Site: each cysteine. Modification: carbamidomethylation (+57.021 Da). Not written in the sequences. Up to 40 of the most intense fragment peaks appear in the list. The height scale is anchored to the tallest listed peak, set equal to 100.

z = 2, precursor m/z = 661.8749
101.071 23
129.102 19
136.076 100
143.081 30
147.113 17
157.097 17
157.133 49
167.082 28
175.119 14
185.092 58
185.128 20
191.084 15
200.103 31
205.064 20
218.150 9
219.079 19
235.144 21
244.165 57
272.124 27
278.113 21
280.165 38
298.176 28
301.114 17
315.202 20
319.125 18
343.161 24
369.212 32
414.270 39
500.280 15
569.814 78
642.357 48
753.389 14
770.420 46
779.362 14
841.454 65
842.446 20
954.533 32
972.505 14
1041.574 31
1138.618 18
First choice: ALPSLAQAAGQAPK (99%)
PTMs: none
Precursor mass error: -0.1 ppm
Explained intensity: 64%
Source protein: beta-glucosidase (CCNA_03149, A0A0H3CBJ4)
Species: Caulobacter vibrioides
Precursor neutral mass: 1321.735 Da
Cleavage: one end was not made by the enzyme
Order not shown by the fragments: A1-L2, G10-Q11
Assignments: y1 = 147.113, y2 = 244.165, y3 = 315.202, y5 = 500.280, y7 = 642.357, y8 = 770.420, y9 = 841.454, y10 = 954.533, y11 = 1041.574, y12 = 1138.618, y12(2+) = 569.814, b2 = 185.128, b4 = 369.212, y1-H2O = 129.102, y3-NH3 = 298.176, y8-NH3 = 753.389, a2 = 157.133, internal-AA = 143.081, internal-PS-CO = 157.097, internal-PS-H2O = 167.082, internal-PS = 185.092, internal-AQ = 200.103, imm Q = 101.071

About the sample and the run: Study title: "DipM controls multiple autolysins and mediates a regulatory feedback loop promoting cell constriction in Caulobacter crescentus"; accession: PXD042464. Source organism: Caulobacter vibrioides. Conditions of this sample: strain: NA1000 derivative; material: cells; extract: anti-FLAG co-immunoprecipitation after formaldehyde crosslinking. The protease used was trypsin. Instrument: Q Exactive Plus (fragmentation by HCD).